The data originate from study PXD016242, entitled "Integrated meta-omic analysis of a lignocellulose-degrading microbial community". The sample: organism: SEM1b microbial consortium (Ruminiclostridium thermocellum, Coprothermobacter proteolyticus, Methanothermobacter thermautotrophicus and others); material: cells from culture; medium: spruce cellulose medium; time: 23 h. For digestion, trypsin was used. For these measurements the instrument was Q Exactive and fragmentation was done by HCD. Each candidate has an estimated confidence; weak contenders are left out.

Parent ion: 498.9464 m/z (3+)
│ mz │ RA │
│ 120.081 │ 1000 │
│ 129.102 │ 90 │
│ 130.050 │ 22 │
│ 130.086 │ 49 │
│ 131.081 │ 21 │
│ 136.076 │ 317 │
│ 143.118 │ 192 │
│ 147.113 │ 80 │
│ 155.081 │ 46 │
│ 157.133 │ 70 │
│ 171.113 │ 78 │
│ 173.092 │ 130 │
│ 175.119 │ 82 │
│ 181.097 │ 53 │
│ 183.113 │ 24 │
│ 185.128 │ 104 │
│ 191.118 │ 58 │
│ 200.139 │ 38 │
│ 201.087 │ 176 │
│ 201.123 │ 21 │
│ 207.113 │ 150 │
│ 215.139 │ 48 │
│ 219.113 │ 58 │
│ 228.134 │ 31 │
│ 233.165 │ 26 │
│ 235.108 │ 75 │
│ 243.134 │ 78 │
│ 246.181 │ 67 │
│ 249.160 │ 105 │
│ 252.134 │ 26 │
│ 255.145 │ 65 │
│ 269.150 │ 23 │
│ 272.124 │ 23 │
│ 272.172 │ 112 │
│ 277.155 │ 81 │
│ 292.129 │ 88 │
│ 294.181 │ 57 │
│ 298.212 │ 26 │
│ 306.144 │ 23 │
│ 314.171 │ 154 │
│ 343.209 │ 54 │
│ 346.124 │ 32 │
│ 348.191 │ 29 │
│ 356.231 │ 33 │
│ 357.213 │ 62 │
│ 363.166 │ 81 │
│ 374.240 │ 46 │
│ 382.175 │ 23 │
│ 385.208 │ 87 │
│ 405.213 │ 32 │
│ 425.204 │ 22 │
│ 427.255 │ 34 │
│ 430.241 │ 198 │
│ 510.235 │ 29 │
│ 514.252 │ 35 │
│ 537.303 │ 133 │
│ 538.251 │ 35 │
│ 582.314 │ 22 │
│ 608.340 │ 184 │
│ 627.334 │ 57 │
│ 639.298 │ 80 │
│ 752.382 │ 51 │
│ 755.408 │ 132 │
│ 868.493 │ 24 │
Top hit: AELALEIFAYQVK (prob. 99%)
Mods: none
Elemental formula: C71H111N15O20
Precursor error: +2.9 ppm
Explained intensity: 70%
Backbone bonds with an ion: 10 of 12
Protein's organism: Thermoclostridium stercorarium
Observed mass: 1493.817 Da
Assignments:
ion	m/z
Imm-F	120.081
Imm-Y	136.076
y5	608.340
b2	201.087
b3	314.171
internal AY-CO	207.113
y4	537.303
y6	755.408
a2	173.092
internal LA	185.128
y1-H2O	129.102
internal YQ	292.129
b4	385.208
internal AYQ	363.166
y1	147.113
internal EL	243.134
internal AY	235.108
internal LA-CO	157.133
y2	246.181
y3-NH3	357.213
internal FA	219.113
internal FA-CO	191.118
b6	627.334
y1-NH3	130.086
internal EL-CO	215.139
y3	374.240
internal QV-CO	200.139
internal ELAL	427.255
y3-H2O	356.231
internal QV	228.134
internal FAYQ	510.235
internal LAL	298.212
y7	868.493
internal FAY	382.175